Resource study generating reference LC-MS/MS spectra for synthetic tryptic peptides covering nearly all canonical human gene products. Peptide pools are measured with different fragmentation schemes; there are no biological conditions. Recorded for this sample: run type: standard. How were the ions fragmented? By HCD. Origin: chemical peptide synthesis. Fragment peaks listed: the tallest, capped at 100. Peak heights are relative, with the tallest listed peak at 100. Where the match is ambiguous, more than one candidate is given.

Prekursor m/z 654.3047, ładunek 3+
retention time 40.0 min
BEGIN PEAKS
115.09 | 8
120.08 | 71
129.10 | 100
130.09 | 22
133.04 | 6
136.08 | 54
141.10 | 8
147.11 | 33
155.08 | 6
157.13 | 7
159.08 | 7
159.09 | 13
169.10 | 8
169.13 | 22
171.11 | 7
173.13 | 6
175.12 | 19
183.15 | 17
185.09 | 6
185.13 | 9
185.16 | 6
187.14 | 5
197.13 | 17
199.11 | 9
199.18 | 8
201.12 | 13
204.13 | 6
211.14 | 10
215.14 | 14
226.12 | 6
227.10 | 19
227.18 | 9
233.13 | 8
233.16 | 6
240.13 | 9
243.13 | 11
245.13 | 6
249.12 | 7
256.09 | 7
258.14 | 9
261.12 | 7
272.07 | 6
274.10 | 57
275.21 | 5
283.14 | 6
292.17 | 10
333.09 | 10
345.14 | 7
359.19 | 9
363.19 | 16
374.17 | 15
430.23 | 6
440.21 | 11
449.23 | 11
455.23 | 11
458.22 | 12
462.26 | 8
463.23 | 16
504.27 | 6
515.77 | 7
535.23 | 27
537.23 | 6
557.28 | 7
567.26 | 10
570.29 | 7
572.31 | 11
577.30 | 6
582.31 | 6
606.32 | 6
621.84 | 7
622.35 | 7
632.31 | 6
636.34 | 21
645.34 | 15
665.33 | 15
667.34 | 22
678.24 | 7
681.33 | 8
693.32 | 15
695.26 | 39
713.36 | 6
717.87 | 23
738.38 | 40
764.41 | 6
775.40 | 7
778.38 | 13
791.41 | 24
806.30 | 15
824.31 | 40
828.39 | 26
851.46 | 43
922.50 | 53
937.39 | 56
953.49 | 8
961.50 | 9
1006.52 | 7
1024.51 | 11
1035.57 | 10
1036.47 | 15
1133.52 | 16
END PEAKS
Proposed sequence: YKYPEFPVLEC(cam)GDSEK (confidence 0.99)
Modifications: carbamidomethylation on C11
Chemical formula: C89H129N19O29S
Theoretical neutral mass: 1959.8924 Da
Mass error: -0.1 ppm
Matched intensity: 43%
Measured neutral mass: 1959.892 Da
Fragment matches: 147.11 = y1, 363.19 = y3, 535.23 = y5, 695.26 = y6, 824.31 = y7, 937.39 = y8, 1036.47 = y9, 1133.52 = y10, 567.26 = y10^2+, 292.17 = b2, 455.23 = b3, 681.33 = b5, 828.39 = b6, 463.23 = b7^2+, 1024.51 = b8, 129.10 = y1-H2O, 130.09 = y1-NH3, 258.14 = y2-H2O, 678.24 = y6-NH3, 806.30 = y7-H2O, 333.09 = C(cam)GD internal, 374.17 = PEF internal, 537.23 = YPEF internal, 570.29 = PEFPV internal, 120.08 = imm F, 133.04 = imm C(cam), 136.08 = imm Y